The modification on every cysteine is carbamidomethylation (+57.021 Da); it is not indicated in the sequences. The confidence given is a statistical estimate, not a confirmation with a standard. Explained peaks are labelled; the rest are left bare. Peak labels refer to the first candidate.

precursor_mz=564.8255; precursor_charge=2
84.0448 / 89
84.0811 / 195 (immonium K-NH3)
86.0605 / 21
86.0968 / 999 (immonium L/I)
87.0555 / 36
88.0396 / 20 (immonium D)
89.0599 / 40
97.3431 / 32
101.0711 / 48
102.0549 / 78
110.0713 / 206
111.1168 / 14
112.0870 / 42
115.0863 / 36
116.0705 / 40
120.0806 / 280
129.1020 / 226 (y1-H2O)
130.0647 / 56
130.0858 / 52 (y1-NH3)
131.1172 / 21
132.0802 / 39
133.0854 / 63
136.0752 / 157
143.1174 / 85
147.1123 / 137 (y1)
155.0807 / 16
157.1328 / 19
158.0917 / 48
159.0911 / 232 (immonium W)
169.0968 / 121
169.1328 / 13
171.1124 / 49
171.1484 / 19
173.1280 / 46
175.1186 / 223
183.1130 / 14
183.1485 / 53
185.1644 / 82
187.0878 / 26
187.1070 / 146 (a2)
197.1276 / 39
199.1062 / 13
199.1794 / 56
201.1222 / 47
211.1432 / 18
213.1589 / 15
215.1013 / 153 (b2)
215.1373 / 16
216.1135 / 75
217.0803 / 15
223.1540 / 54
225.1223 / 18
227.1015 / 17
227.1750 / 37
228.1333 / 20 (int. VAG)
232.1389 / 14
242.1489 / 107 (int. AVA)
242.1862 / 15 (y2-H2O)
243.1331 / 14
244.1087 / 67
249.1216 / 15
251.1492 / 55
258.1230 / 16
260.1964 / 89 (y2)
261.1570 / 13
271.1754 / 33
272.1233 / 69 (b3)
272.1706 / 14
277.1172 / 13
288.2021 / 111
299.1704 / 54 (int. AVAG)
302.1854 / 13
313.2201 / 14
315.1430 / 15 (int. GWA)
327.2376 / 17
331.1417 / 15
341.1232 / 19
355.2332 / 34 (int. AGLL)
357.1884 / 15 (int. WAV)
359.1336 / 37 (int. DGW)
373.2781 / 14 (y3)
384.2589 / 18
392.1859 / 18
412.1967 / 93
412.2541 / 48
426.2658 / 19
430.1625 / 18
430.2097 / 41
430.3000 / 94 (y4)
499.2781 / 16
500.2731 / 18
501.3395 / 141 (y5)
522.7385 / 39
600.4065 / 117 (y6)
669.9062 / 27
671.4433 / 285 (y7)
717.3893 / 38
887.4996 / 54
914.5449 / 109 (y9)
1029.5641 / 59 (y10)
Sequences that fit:
#1 VDGWAVAGLLK, firm
PTMs: none | Elemental formula: C53H85N13O14 | Monoisotopic mass: 1127.6339 Da | Error: +2.3 ppm | Cleavages seen: 10 of 10

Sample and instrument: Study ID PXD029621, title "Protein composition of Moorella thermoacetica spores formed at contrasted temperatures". Sample: Moorella thermoacetica ATCC 39073. Sample details: strain: ATCC 39073; material: spores; treatment: sporulation at 55 °C; medium: meat liver agar; extract: total spore protein extract. Digest: trypsin. Spectra from Exactive Plus, fragmentation method HCD.